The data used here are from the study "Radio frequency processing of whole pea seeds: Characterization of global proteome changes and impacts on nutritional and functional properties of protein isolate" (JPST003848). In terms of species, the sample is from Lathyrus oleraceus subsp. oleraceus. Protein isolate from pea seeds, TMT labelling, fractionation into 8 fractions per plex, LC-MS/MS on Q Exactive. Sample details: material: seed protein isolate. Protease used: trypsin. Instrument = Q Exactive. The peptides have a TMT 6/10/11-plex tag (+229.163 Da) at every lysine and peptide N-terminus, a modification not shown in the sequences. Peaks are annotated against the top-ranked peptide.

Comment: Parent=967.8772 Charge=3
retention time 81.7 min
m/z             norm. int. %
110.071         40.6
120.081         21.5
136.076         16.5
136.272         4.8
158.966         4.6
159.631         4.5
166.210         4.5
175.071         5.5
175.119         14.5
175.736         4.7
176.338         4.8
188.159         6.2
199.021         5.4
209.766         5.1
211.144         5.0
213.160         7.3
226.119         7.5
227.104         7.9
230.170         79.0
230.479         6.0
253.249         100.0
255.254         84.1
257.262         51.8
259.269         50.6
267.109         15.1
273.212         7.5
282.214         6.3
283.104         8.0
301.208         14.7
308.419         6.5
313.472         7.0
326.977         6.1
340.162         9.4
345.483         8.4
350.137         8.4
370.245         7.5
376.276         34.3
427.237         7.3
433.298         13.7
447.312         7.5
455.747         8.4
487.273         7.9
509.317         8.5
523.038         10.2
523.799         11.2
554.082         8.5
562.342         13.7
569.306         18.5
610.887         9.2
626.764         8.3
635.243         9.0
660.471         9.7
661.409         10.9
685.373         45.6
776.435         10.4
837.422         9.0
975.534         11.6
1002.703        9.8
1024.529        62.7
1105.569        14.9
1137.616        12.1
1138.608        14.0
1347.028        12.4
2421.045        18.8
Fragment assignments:
mz,ion
376.276,y1 +K
433.298,y2 +G
562.342,y3 +E
661.409,y4 +V
776.435,y5 +D
975.534,y7 +AQ
301.208,b1 +A
685.373,b5
1024.529,b10
1137.616,b11 +L
273.212,a1
226.119,int(PAG)
340.162,int(PAGGG)
110.071,immonium H
230.170,intact tag
Best candidate: APEGTPAGGGLLVVIVHEAQDVEGK, probability 90%
Mods: only the fixed ones; Formula: C123[13C]8H215N31[15N]2O40; Precursor mass error: +2.9 ppm; Protein: Synaptotagmin-2 (KIW84_073919, A0A9D4VSB3); Measured neutral mass: 2900.610 Da; Order not shown by the fragments: P2-T5, P6-G10, L12-E18, A19-Q20